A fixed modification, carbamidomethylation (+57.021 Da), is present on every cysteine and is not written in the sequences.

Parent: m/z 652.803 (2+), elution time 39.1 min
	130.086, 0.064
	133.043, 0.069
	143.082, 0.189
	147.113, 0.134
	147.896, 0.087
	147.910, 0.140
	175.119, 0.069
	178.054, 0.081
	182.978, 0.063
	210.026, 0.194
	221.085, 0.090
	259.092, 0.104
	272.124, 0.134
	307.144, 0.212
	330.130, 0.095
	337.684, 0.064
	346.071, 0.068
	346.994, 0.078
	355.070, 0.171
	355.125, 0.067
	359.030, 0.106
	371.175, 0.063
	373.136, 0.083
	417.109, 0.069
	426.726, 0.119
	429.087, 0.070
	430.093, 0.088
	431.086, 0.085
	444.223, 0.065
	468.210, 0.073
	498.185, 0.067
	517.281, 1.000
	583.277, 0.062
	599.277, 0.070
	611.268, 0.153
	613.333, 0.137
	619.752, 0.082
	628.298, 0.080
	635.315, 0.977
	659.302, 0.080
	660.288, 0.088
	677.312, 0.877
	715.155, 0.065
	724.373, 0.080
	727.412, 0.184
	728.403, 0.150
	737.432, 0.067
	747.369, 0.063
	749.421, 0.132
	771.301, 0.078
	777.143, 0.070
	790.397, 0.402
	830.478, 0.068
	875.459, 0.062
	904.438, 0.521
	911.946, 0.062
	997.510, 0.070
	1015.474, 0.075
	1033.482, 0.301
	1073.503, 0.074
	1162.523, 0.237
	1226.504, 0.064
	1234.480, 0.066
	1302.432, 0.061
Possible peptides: {"AAEENLCPLCK": "confident, 99%"}
Mods: only the fixed ones | Calculated monoisotopic mass: 1303.5901 Da | Intensity explained: 53% | Bond coverage: 8 of 10 | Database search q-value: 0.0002
Annotated peaks:
	130.086, 0.064 (y1-17)
	133.043, 0.069 (immonium C(cam))
	143.082, 0.189 (b2)
	147.113, 0.134 (y1)
	147.896, 0.087 (unassigned)
	147.910, 0.140 (unassigned)
	175.119, 0.069 (unassigned)
	178.054, 0.081 (unassigned)
	182.978, 0.063 (unassigned)
	210.026, 0.194 (unassigned)
	221.085, 0.090 (unassigned)
	259.092, 0.104 (internal-EE)
	272.124, 0.134 (b3)
	307.144, 0.212 (y2)
	330.130, 0.095 (internal-AEE)
	337.684, 0.064 (unassigned)
	346.071, 0.068 (unassigned)
	346.994, 0.078 (unassigned)
	355.070, 0.171 (unassigned)
	355.125, 0.067 (internal-EEN-18)
	359.030, 0.106 (unassigned)
	371.175, 0.063 (internal-LCP)
	373.136, 0.083 (internal-EEN)
	417.109, 0.069 (unassigned)
	426.726, 0.119 (unassigned)
	429.087, 0.070 (unassigned)
	430.093, 0.088 (unassigned)
	431.086, 0.085 (unassigned)
	444.223, 0.065 (unassigned)
	468.210, 0.073 (unassigned)
	498.185, 0.067 (b5-17)
	517.281, 1.000 (y4)
	583.277, 0.062 (unassigned)
	599.277, 0.070 (unassigned)
	611.268, 0.153 (b6-17)
	613.333, 0.137 (unassigned)
	619.752, 0.082 (unassigned)
	628.298, 0.080 (b6)
	635.315, 0.977 (unassigned)
	659.302, 0.080 (unassigned)
	660.288, 0.088 (y5-17)
	677.312, 0.877 (y5)
	715.155, 0.065 (unassigned)
	724.373, 0.080 (unassigned)
	727.412, 0.184 (unassigned)
	728.403, 0.150 (unassigned)
	737.432, 0.067 (unassigned)
	747.369, 0.063 (unassigned)
	749.421, 0.132 (unassigned)
	771.301, 0.078 (b7-17)
	777.143, 0.070 (unassigned)
	790.397, 0.402 (y6)
	830.478, 0.068 (unassigned)
	875.459, 0.062 (unassigned)
	904.438, 0.521 (y7)
	911.946, 0.062 (unassigned)
	997.510, 0.070 (unassigned)
	1015.474, 0.075 (y8-18)
	1033.482, 0.301 (y8)
	1073.503, 0.074 (unassigned)
	1162.523, 0.237 (y9)
	1226.504, 0.064 (unassigned)
	1234.480, 0.066 (unassigned)
	1302.432, 0.061 (unassigned)

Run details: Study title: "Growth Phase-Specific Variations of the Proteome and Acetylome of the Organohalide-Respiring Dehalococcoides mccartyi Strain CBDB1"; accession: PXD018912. Sample: Dehalococcoides mccartyi CBDB1. Digestion enzyme: trypsin.